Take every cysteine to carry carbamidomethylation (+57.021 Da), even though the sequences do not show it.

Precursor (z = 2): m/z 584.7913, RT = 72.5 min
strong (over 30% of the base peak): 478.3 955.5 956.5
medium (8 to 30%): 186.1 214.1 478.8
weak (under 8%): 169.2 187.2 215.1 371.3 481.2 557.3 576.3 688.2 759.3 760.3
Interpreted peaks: y4 481.2, y8 955.5, y8^2 478.3, b2 +NV 214.1, b5 +PVF 557.3, y6-H2O^2 371.3, a2 186.1, y8 M+1 956.5
Candidate: NVPVFMGYNK (prob. 90%)
PTMs: none | Theoretical neutral mass: 1167.5747 Da | Mass error: -5.7 ppm | Bond coverage: 3 of 9 | From protein: Gfo/Idh/MocA-like oxidoreductase N-terminal domain-containing protein (AB1Y20_000186, A0AB34K8N8) | Position in protein: 172-181 | Observed mass: 1167.568 Da | Stretches of unproven order: N1-V2, P3-F5, G7-K10

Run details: organism=Prymnesium parvum. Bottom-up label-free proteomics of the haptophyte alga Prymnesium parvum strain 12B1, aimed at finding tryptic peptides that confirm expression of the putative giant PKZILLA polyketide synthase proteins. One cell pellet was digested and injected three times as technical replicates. Sample details: strain: 12B1; material: lyophilized cell pellet; extract: tryptic peptides (urea/SDS lysate). Peptides were produced with trypsin as the protease. Acquired on Orbitrap Fusion with CID. Fragment m/z values are accurate only to about 0.5.